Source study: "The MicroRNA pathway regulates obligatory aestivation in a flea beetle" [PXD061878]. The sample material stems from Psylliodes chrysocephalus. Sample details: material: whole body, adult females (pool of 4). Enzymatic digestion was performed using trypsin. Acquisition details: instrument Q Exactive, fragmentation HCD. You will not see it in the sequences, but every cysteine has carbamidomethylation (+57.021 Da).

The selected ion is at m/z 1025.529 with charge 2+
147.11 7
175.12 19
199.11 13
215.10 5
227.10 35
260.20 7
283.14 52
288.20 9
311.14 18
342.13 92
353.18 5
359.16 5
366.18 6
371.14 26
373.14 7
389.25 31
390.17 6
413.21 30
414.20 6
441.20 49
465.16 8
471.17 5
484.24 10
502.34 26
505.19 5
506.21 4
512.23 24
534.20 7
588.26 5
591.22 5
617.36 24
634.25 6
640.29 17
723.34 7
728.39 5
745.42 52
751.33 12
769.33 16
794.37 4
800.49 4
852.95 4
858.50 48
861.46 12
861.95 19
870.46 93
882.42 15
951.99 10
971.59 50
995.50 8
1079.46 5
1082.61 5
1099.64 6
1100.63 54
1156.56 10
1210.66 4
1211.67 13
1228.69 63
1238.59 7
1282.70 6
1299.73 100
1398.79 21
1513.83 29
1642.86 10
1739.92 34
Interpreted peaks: 175.12 [y1+]; 199.11 [PE-CO internal]; 215.10 [DV internal]; 227.10 [PE internal]; 283.14 [a2+]; 288.20 [y2+]; 311.14 [b2+]; 342.13 [PED internal]; 389.25 [y3+]; 390.17 [YPE internal]; 441.20 [PEDV internal]; 502.34 [y4+]; 505.19 [YPED internal]; 512.23 [PEDVA internal]; 617.36 [y5+]; 634.25 [b5-H2O+]; 640.29 [PEDVAQ internal]; 723.34 [a6+]; 728.39 [y6-NH3+]; 745.42 [y6+]; 751.33 [b6+]; 858.50 [y7+]; 861.46 [y15-H2O++]; 861.95 [y15-NH3++]; 870.46 [y15++]; 951.99 [y16++]; 971.59 [y8+]; 1079.46 [b9+]; 1082.61 [y9-H2O+]; 1100.63 [y9+]; 1211.67 [y10-NH3+]; 1228.69 [y10+]; 1282.70 [y11-NH3+]; 1299.73 [y11+]; 1398.79 [y12+]; 1513.83 [y13+]; 1642.86 [y14+]; 1739.92 [y15+]
Proposed peptide: FYPEDVAQELIQDITLR 0.99
Modifications: none
Elemental formula: C93H144N22O30
Cleavages seen: 16 of 16
Protein match: Moesin/ezrin/radixin homolog 1 (PSYICH_LOCUS7310, A0A9P0GAJ8)
Protein's organism: Psylliodes chrysocephalus
Precursor neutral mass: 2049.043 Da